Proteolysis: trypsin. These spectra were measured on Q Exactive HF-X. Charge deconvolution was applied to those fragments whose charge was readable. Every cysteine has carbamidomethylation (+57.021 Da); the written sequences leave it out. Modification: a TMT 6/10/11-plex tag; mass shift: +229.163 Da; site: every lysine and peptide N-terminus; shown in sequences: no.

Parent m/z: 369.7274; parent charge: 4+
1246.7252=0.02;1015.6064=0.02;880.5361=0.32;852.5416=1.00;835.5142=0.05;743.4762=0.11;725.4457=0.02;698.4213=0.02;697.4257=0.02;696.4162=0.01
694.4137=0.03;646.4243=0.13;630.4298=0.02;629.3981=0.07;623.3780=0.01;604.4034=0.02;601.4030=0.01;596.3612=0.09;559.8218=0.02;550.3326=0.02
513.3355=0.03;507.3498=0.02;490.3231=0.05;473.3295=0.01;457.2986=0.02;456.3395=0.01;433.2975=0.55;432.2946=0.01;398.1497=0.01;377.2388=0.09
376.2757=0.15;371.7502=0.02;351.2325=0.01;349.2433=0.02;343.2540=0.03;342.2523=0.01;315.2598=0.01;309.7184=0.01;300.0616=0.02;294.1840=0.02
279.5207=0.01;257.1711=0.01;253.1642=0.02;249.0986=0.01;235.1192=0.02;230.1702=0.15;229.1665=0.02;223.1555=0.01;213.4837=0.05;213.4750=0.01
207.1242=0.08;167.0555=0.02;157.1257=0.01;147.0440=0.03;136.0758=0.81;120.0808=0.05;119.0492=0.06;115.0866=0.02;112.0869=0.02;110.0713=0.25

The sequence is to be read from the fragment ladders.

Since the precursor at m/z 369.7274 has charge 4+, its neutral mass is 1474.880 Da.

We read the y series from the C-terminus, starting from water plus a proton (19.018):
y1 376.2757: +357.2579 = K(+229.16)
y2 433.2975: +57.0218 = G
y3 596.3612: +163.0637 = Y
From the end of the y ladder to the whole peptide (MH+): 879.53 = a stretch of undetermined residues

From the N-terminus, the b series, with one proton (1.007) as its origin:
b1 377.2388: +376.2315 = F with the terminal +229.16
b2 490.3231: +113.0843 = L/I
b3 646.4243: +156.1012 = R
b4 743.4762: +97.0519 = P
b5 880.5361: +137.0599 = H
Gap between the last b ion and the whole peptide (MH+, less water): 577.34 = a stretch of undetermined residues

It matches FLRPHYGK, which is 1474.881 Da by calculation. The ladders do not distinguish L from I.

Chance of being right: 99%
Peak identities:
852.5416,a(5)
136.0758,imm Y
433.2975,y(2)
880.5361,b(5)
110.0713,imm H
230.1702,whole tag
376.2757,y(1)
646.4243,b(3)
743.4762,b(4)
377.2388,b(1)
596.3612,y(3)
207.1242,int. PH-CO
629.3981,b(3)-NH3
120.0808,imm F
490.3231,b(2)
349.2433,a(1)
112.0869,imm R-NH3
235.1192,int. PH
550.3326,y(7) 2+
294.1840,b(5) 3+